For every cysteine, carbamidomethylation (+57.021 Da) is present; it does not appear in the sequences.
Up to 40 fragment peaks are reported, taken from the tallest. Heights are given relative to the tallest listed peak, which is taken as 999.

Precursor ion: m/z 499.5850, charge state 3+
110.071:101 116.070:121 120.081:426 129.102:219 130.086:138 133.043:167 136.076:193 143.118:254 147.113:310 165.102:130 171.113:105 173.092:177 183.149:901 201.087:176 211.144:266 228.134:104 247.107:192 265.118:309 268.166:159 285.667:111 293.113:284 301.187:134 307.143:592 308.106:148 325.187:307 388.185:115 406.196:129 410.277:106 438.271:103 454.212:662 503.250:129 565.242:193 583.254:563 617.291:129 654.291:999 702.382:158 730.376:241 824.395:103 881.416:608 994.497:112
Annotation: y(1) = 147.113; y(2) = 307.143; y(3) = 454.212; y(4) = 583.254; y(5) = 654.291; y(7) = 824.395; y(8) = 881.416; y(9) = 994.497; b(2) = 293.113; b(3) = 406.196; b(4) = 503.250; b(7) = 730.376; y(1)-H2O = 129.102; y(1)-NH3 = 130.086; y(4)-H2O = 565.242; b(3)-H2O = 388.185; a(2) = 265.118; a(7) = 702.382; internal IG-CO = 143.118; internal IG = 171.113; internal AE-CO = 173.092; internal LP-CO = 183.149; internal AE = 201.087; internal LP = 211.144; internal IGG = 228.134; internal PIG = 268.166; internal FC = 308.106; internal PIGG = 325.187; internal PIGGL = 438.271; imm. F = 120.081; imm. C(cam) = 133.043; imm. Y = 136.076
Top candidate: EYLPIGGLAEFCK
Assignment confidence: 0.99
Molecular formula: C69H105N15O20S
Precursor mass error: -3.3 ppm
Share of listed intensity explained: 90%
Bond coverage: 11 of 12
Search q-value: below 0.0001
Precursor neutral mass: 1495.733 Da
Order not fixed by the main ion series: E1-Y2

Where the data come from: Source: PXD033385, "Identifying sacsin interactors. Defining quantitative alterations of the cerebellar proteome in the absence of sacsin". Organisms in this study: Homo sapiens and Mus musculus. Sample conditions: strain: C57BL/6; material: cerebellum; genotype: wild type; extract: whole tissue lysate (8 M urea); method: Orbitrap Exploris 480. Enzyme: trypsin. Fragmentation by HCD.